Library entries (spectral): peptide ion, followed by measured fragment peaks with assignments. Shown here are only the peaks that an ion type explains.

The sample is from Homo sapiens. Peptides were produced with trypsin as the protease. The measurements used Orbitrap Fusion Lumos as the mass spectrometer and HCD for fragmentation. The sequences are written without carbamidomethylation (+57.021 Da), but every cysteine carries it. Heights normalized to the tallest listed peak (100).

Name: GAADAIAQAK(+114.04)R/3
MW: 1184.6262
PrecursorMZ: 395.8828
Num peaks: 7
129.066 37 b2
175.118 40 y1
258.109 31 internal AAD
488.295 39 y3
616.360 35 y4
670.368 39 y5-NH3
687.389 100 y5
Assignment confidence: almost certain, 99%

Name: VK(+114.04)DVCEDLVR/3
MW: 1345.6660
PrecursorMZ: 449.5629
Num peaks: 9
133.043 43 Imm-C(cam)
175.118 49 y1
274.187 50 y2
387.271 71 y3
457.241 50 b3
502.299 100 y4
556.311 46 b4
613.333 24 y5-H2O
631.344 90 y5
Assignment confidence: almost certain, 99%

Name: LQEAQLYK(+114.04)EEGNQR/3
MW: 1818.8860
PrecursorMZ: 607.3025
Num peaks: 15
200.102 16 internal AQ
225.123 43 b2-NH3
242.150 53 b2
329.146 33 internal QEA
474.241 55 y4
487.740 27 y7^2
569.268 27 y8^2
603.292 40 y5
625.808 31 y9^2
680.827 24 y10-H2O^2
732.330 100 y6
780.883 26 y12-H2O^2
974.467 73 y7
1137.536 68 y8
1250.621 41 y9
Assignment confidence: almost certain, 99%

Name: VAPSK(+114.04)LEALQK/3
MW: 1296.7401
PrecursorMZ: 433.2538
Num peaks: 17
129.102 67 y1-H2O
130.086 28 y1-NH3
143.117 100 a2
147.112 57 y1
171.112 68 b2
257.161 33 y2-H2O
258.144 33 y2-NH3
275.171 18 y2
388.255 26 y3
459.293 48 y4
540.311 14 internal PSK(+114.04)L
564.326 37 y9^2
588.331 36 y5
701.415 40 y6
740.391 28 internal PSK(+114.04)LEA
943.565 15 y7
1030.592 29 y8
Assignment confidence: almost certain, 99%

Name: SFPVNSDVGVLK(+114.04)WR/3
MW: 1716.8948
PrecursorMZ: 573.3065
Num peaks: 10
207.112 100 a2
235.109 13 b2
361.199 14 y2
513.231 29 internal PVNSD
603.336 40 y3
716.425 52 y4
742.409 37 y12^2
872.509 41 y6
1173.626 15 y9
1287.670 27 y10
Assignment confidence: almost certain, 99%